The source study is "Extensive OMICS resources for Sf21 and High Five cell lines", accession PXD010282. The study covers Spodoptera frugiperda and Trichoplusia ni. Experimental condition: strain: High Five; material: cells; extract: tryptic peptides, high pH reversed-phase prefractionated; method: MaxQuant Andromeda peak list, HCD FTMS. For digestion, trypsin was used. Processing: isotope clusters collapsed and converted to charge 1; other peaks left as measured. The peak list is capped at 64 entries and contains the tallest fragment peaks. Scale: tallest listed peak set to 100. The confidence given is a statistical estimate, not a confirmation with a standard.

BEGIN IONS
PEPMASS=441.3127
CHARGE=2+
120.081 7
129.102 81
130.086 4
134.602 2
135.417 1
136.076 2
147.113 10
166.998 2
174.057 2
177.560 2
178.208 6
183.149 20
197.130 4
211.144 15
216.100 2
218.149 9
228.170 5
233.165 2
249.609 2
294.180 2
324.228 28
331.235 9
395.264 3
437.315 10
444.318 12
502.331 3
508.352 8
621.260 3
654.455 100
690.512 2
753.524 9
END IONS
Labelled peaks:
* 147.113 = y1 +K
* 218.149 = y2 +A
* 331.235 = y3 +L
* 444.318 = y4 +L
* 654.455 = y6 +PI
* 753.524 = y7 +V
* 228.170 = b2 +KV
* 129.102 = y1-H2O
* 130.086 = y1-NH3
* 211.144 = b2-NH3
* 324.228 = b6-NH3^2
* 197.130 = int VP
* 437.315 = int PILL
* 508.352 = int PILLA
Match: KVPILLAK
Conf.: 99%
Mods: none
Chemical formula: C43H80N10O9
Precursor error: -0.1 ppm
Explained intensity: 83%
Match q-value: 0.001